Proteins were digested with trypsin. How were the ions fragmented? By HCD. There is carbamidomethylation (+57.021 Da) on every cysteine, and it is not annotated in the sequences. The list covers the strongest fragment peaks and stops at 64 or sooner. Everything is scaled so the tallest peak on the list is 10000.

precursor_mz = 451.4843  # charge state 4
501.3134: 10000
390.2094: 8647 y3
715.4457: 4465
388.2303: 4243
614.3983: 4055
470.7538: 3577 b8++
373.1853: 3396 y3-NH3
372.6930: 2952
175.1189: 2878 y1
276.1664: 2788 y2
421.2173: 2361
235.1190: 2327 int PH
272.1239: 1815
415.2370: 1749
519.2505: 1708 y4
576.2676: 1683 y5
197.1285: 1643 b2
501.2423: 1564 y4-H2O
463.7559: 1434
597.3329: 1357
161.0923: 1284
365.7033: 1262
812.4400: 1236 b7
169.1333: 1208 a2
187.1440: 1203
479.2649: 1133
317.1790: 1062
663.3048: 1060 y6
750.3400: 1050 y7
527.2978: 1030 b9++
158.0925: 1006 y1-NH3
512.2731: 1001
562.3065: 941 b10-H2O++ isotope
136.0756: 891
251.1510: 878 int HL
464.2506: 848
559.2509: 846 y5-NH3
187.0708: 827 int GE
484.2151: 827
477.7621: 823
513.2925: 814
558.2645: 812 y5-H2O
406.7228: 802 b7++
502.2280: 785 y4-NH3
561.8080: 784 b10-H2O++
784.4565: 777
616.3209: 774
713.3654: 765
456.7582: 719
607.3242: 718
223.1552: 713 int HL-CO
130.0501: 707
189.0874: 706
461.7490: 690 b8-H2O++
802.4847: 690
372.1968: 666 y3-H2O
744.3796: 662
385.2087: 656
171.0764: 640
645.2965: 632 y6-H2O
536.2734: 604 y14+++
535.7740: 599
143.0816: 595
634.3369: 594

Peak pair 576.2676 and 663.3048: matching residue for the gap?
The step is 87.0372; serine (S) has residue mass 87.0320 and matches it.

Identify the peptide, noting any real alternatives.
VPHLIDHQISSGENTR
ID confidence: 99%

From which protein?
SR-related and CTD-associated factor 8 (SCAF8, Q9UPN6), residues 770 to 785.

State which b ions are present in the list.
b2, b7, b8 and b9.

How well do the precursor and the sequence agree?
The mass error is +0.5 ppm, as the calculated m/z is 451.4841.